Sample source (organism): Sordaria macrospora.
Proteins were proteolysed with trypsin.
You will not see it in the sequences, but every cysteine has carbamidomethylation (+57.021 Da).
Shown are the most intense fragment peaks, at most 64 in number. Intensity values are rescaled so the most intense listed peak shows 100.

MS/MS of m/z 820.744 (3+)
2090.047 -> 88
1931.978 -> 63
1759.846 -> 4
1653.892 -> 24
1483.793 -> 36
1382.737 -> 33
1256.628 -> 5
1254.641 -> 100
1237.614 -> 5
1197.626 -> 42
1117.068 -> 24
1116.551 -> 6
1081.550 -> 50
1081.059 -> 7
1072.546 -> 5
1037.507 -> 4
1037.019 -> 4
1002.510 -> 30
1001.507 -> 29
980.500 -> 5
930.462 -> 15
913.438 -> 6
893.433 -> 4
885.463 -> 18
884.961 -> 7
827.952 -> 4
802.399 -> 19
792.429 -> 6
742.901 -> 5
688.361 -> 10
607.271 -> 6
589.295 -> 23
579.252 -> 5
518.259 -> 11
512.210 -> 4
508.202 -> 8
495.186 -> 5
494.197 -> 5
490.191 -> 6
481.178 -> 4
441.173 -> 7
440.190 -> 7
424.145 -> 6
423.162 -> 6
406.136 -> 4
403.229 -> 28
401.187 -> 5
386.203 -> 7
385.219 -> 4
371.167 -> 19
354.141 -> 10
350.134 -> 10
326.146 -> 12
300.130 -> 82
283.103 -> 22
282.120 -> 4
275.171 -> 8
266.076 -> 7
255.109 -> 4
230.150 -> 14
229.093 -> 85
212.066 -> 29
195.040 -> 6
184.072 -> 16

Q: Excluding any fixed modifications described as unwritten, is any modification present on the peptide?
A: No, there is none to report.

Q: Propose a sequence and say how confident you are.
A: NNAASAYDAVTKGPVAQNVADQGAK - 0.99

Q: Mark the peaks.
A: b2-NH3 at 212.066 | b2 at 229.093 | TK internal at 230.150 | y3 at 275.171 | b3-H2O at 282.120 | b3-NH3 at 283.103 | b3 at 300.130 | AYD internal at 350.134 | b4-NH3 at 354.141 | b4 at 371.167 | y4-H2O at 385.219 | y4-NH3 at 386.203 | y4 at 403.229 | b5-H2O at 440.190 | b5-NH3 at 441.173 | b6-NH3 at 512.210 | y5 at 518.259 | y6 at 589.295 | y7 at 688.361 | y8 at 802.399 | y18++ at 884.961 | y9-NH3 at 913.438 | y9 at 930.462 | y10 at 1001.507 | y10 isotope at 1002.510 | y21-NH3++ at 1037.019 | y12 at 1197.626 | y13-NH3 at 1237.614 | y13 at 1254.641 | y14 at 1382.737 | y15 at 1483.793 | y17 at 1653.892 | y19 at 1931.978 | y21 at 2090.047

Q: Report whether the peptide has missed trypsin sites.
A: Count: 1. Location: after K12.

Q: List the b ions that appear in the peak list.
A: b2, b3 and b4.

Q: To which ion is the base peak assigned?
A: For m/z 1254.641, the assignment is y13: the last 13 residues (GPVAQNVADQGAK), charge 1+.

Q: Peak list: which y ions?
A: y3, y4, y5, y6, y7, y8, y9, y10, y12, y13, y14, y15, y17, y18, y19 and y21.